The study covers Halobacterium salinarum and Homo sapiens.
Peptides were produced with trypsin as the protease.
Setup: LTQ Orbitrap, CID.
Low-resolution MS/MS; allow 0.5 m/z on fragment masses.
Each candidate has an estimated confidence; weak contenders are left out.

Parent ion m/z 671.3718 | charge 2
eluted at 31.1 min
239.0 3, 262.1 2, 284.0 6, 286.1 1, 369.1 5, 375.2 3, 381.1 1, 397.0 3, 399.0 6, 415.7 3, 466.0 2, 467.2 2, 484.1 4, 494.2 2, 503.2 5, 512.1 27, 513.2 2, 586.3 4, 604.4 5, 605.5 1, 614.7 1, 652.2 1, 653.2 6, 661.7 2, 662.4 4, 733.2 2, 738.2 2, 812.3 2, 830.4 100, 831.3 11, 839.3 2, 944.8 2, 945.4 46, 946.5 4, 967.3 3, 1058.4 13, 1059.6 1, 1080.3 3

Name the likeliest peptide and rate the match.
  LGLLDPETGAISR (high)

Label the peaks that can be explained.
262.1 [y(2)]; 375.2 [y(3)]; 503.2 [y(5)]; 830.4 [y(8)]; 415.7 [y(8)²⁺]; 945.4 [y(9)]; 1058.4 [y(10)]; 284.0 [b(3)]; 397.0 [b(4)]; 512.1 [b(5)]; 738.2 [b(7)]; 839.3 [b(8)]; 967.3 [b(10)]; 1080.3 [b(11)]; 369.1 [a(4)]; 484.1 [a(5)]; 662.4 [prec-H2O²⁺]; 513.2 [b(5) isotope]; 831.3 [y(8) isotope]; 946.5 [y(9) isotope]; 1059.6 [y(10) isotope]

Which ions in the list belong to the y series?
y2, y3, y5, y8, y9 and y10.